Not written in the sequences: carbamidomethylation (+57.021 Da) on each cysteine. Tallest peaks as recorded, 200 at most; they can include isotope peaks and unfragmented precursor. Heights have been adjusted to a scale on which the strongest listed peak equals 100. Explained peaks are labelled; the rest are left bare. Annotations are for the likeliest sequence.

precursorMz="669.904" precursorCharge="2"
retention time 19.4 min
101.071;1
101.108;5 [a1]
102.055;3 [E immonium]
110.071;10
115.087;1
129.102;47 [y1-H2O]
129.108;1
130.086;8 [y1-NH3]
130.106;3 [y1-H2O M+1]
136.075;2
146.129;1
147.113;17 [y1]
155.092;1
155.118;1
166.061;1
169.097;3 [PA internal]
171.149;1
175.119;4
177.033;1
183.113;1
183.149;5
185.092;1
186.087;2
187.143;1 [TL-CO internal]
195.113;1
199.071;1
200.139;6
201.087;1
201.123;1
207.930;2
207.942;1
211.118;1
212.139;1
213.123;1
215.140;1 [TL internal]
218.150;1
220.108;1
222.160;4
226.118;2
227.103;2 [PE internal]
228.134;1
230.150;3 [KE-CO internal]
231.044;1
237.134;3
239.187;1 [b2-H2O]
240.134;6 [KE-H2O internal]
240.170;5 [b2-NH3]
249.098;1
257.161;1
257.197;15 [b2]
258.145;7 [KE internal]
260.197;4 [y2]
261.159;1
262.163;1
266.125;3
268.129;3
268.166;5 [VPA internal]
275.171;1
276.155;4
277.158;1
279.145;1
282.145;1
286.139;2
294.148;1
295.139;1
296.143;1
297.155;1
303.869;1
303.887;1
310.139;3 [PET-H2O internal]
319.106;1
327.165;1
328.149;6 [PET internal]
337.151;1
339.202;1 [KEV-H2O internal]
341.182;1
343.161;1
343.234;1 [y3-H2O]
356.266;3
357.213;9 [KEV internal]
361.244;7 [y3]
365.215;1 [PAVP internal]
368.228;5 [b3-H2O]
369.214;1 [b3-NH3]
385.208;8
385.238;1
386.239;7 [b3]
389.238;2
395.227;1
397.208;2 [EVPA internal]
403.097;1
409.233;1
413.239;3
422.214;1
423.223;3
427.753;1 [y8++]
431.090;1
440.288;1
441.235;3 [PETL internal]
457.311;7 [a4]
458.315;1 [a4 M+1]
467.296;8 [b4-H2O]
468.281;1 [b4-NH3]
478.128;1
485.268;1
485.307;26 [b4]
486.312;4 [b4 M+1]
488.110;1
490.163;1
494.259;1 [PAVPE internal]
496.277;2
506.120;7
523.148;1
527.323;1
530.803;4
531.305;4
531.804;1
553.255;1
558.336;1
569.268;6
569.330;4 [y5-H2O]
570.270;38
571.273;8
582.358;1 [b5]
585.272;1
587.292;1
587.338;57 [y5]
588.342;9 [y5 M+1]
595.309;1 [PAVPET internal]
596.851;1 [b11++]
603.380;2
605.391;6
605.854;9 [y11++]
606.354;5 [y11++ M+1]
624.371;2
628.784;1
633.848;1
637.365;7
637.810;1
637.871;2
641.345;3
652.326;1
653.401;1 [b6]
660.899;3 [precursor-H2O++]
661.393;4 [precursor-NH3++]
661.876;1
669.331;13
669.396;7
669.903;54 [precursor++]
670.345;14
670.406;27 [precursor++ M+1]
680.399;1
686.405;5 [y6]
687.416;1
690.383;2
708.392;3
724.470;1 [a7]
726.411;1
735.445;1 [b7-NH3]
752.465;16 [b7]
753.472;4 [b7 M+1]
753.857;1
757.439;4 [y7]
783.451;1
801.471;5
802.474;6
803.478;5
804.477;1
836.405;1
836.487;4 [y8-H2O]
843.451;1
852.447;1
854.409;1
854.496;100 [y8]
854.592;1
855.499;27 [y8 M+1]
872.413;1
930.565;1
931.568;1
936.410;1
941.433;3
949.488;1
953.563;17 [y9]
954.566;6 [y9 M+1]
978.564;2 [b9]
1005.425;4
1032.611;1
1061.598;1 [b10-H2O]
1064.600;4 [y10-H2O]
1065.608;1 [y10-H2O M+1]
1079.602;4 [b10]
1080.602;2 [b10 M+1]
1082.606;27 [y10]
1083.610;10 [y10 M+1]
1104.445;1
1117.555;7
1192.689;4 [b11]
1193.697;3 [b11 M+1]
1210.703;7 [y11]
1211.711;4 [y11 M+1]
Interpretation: KKEVPAVPETLK (confident)
PTMs: none; Chemical formula: C61H107N15O18; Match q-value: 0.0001; Protein's organism: Homo sapiens; Precursor neutral mass: 1337.793 Da; Order taken from the database: P8-E9

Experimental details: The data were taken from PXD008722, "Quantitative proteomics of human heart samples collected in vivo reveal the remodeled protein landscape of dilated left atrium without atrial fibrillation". Sampled organism(s): Homo sapiens. The sample: material: right atrium biopsy; clinical group: mitral valve regurgitation; fraction: 3. The digestion used trypsin. Instrument and fragmentation method: Q Exactive, HCD.